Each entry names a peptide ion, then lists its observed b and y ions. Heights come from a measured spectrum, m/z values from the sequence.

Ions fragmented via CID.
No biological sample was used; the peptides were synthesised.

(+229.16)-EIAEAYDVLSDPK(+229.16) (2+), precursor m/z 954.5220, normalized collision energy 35
m/z 473.328; int 999; annotation y2,
m/z 1435.715; int 749; annotation b11,
m/z 1436.747; int 619; annotation y11,
m/z 1021.504; int 140; annotation b7,
m/z 1120.572; int 100; annotation b8,
m/z 672.377; int 90; annotation b4,
m/z 1233.656; int 90; annotation b9,
m/z 743.414; int 80; annotation b5,
m/z 887.540; int 80; annotation y6,
m/z 472.297; int 60; annotation b2,
m/z 906.477; int 60; annotation b6,
m/z 376.276; int 40; annotation y1,
m/z 543.334; int 40; annotation b3,
m/z 675.387; int 40; annotation y4,
m/z 788.472; int 40; annotation y5,
m/z 1236.667; int 40; annotation y9,
m/z 359.213; int 30; annotation b1,
m/z 1002.567; int 30; annotation y7,
m/z 1165.630; int 30; annotation y8,
m/z 1320.688; int 30; annotation b10,
m/z 588.355; int 20; annotation y3,
m/z 1365.710; int 20; annotation y10,
m/z 1549.831; int 10; annotation y12

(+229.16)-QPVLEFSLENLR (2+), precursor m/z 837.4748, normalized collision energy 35
m/z 1316.721; int 999; annotation y11,
m/z 358.229; int 250; annotation b1,
m/z 878.473; int 170; annotation y7,
m/z 796.477; int 150; annotation b5,
m/z 1120.600; int 110; annotation y9,
m/z 1007.516; int 100; annotation y8,
m/z 1272.704; int 80; annotation b9,
m/z 554.350; int 70; annotation b3,
m/z 667.434; int 70; annotation b4,
m/z 402.246; int 50; annotation y3,
m/z 943.545; int 50; annotation b6,
m/z 731.405; int 40; annotation y6,
m/z 1030.577; int 40; annotation b7,
m/z 1219.668; int 30; annotation y10,
m/z 1386.747; int 30; annotation b10,
m/z 1499.831; int 30; annotation b11,
m/z 644.373; int 20; annotation y5,
m/z 1143.661; int 20; annotation b8,
m/z 455.282; int 10; annotation b2,
m/z 531.289; int 10; annotation y4,
m/z 658.864; int 10; annotation y11(2+)

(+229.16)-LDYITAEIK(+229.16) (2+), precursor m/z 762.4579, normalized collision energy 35
m/z 458.281; int 999; annotation b2,
m/z 1066.635; int 759; annotation y7,
m/z 734.429; int 639; annotation b4,
m/z 790.487; int 490; annotation y5,
m/z 489.360; int 410; annotation y2,
m/z 1035.556; int 380; annotation b7,
m/z 376.276; int 340; annotation y1,
m/z 621.345; int 340; annotation b3,
m/z 689.440; int 260; annotation y4,
m/z 1181.661; int 250; annotation y8,
m/z 1148.640; int 240; annotation b8,
m/z 903.571; int 210; annotation y6,
m/z 618.402; int 190; annotation y3,
m/z 343.254; int 150; annotation b1,
m/z 835.476; int 150; annotation b5,
m/z 906.513; int 120; annotation b6

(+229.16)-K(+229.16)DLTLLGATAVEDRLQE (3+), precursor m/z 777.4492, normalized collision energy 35
m/z 571.881; int 999; annotation b6(2+),
m/z 600.392; int 933; annotation b7(2+),
m/z 515.339; int 867; annotation b5(2+),
m/z 635.910; int 637; annotation b8(2+),
m/z 1188.585; int 593; annotation y11,
m/z 888.442; int 527; annotation y7,
m/z 351.731; int 505; annotation b2(2+),
m/z 686.434; int 505; annotation b9(2+),
m/z 959.479; int 439; annotation y8,
m/z 1060.527; int 439; annotation y9,
m/z 721.953; int 395; annotation b10(2+),
m/z 1028.114; int 384; annotation b15(2+),
m/z 660.331; int 329; annotation y5,
m/z 458.797; int 318; annotation b4(2+),
m/z 789.374; int 296; annotation y6,
m/z 836.008; int 296; annotation b12(2+),
m/z 545.304; int 252; annotation y4,
m/z 893.522; int 241; annotation b13(2+),
m/z 1029.671; int 187; annotation b5,
m/z 971.572; int 165; annotation b14(2+),
m/z 1131.564; int 165; annotation y10,
m/z 1301.670; int 154; annotation y12,
m/z 408.273; int 110; annotation b3(2+),
m/z 444.725; int 99; annotation y7(2+),
m/z 1142.755; int 77; annotation b6,
m/z 916.587; int 66; annotation b4,
m/z 702.455; int 55; annotation b2,
m/z 758.404; int 55; annotation y14(2+),
m/z 1092.144; int 55; annotation b16(2+),
m/z 1628.885; int 55; annotation y15,
m/z 707.880; int 44; annotation y13(2+),
m/z 1199.776; int 44; annotation b7,
m/z 1270.813; int 44; annotation b8,
m/z 587.428; int 33; annotation b1,
m/z 815.539; int 33; annotation b3,
m/z 1414.754; int 33; annotation y13,
m/z 1515.801; int 33; annotation y14,
m/z 294.218; int 22; annotation b1(2+),
m/z 872.460; int 22; annotation y16(2+),
m/z 276.119; int 11; annotation y2,
m/z 594.796; int 11; annotation y11(2+),
m/z 651.338; int 11; annotation y12(2+)

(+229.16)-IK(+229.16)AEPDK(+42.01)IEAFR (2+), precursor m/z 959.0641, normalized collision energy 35
m/z 805.457; int 999; annotation y6,
m/z 1112.672; int 709; annotation b6,
m/z 900.592; int 589; annotation b4,
m/z 1017.536; int 490; annotation y8,
m/z 771.549; int 260; annotation b3,
m/z 787.941; int 260; annotation y11(2+),
m/z 798.474; int 230; annotation b10(2+),
m/z 700.512; int 220; annotation b2,
m/z 762.956; int 210; annotation b9(2+),
m/z 641.892; int 190; annotation b7(2+),
m/z 1217.616; int 160; annotation y10,
m/z 556.839; int 140; annotation b6(2+),
m/z 393.224; int 120; annotation y3,
m/z 1524.904; int 120; annotation b9,
m/z 1574.874; int 100; annotation y11,
m/z 698.434; int 90; annotation b8(2+),
m/z 872.008; int 90; annotation b11(2+),
m/z 920.484; int 80; annotation y7,
m/z 1146.579; int 80; annotation y9,
m/z 1395.861; int 70; annotation b8,
m/z 1743.009; int 60; annotation b11,
m/z 343.254; int 40; annotation b1,
m/z 1282.777; int 40; annotation b7,
m/z 522.267; int 20; annotation y4,
m/z 635.351; int 20; annotation y5,
m/z 997.645; int 20; annotation b5,
m/z 1595.941; int 20; annotation b10,
m/z 573.793; int 10; annotation y9(2+),
m/z 609.312; int 10; annotation y10(2+)

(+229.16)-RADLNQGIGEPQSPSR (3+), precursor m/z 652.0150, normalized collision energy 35
m/z 642.349; int 999; annotation b10(2+),
m/z 671.347; int 806; annotation y6,
m/z 857.411; int 540; annotation y8,
m/z 492.775; int 516; annotation b7(2+),
m/z 549.317; int 395; annotation b8(2+),
m/z 578.291; int 250; annotation y11(2+),
m/z 286.671; int 177; annotation b3(2+),
m/z 464.264; int 145; annotation b6(2+),
m/z 1027.517; int 113; annotation y10,
m/z 754.905; int 105; annotation b12(2+),
m/z 798.421; int 105; annotation b13(2+),
m/z 984.542; int 105; annotation b7,
m/z 336.177; int 97; annotation y6(2+),
m/z 446.236; int 89; annotation y4,
m/z 799.462; int 81; annotation b5,
m/z 800.390; int 81; annotation y7,
m/z 359.204; int 72; annotation y3,
m/z 890.463; int 72; annotation b15(2+),
m/z 1382.702; int 72; annotation y13,
m/z 970.495; int 64; annotation y9,
m/z 1283.691; int 64; annotation b10,
m/z 572.335; int 56; annotation b3,
m/z 400.235; int 48; annotation b5(2+),
m/z 635.313; int 48; annotation y12(2+),
m/z 574.294; int 40; annotation y5,
m/z 386.271; int 32; annotation b1,
m/z 690.875; int 32; annotation b11(2+),
m/z 927.521; int 32; annotation b6,
m/z 1097.626; int 32; annotation b8,
m/z 685.419; int 24; annotation b4,
m/z 784.887; int 24; annotation y15(2+),
m/z 846.947; int 24; annotation b14(2+),
m/z 262.151; int 16; annotation y2,
m/z 287.651; int 16; annotation y5(2+),
m/z 343.213; int 16; annotation b4(2+),
m/z 400.698; int 16; annotation y7(2+),
m/z 429.209; int 16; annotation y8(2+),
m/z 485.751; int 16; annotation y9(2+),
m/z 1154.648; int 16; annotation b9,
m/z 1155.575; int 16; annotation y11,
m/z 1269.618; int 16; annotation y12,
m/z 193.639; int 8; annotation b1(2+),
m/z 229.158; int 8; annotation b2(2+),
m/z 457.308; int 8; annotation b2,
m/z 514.262; int 8; annotation y10(2+)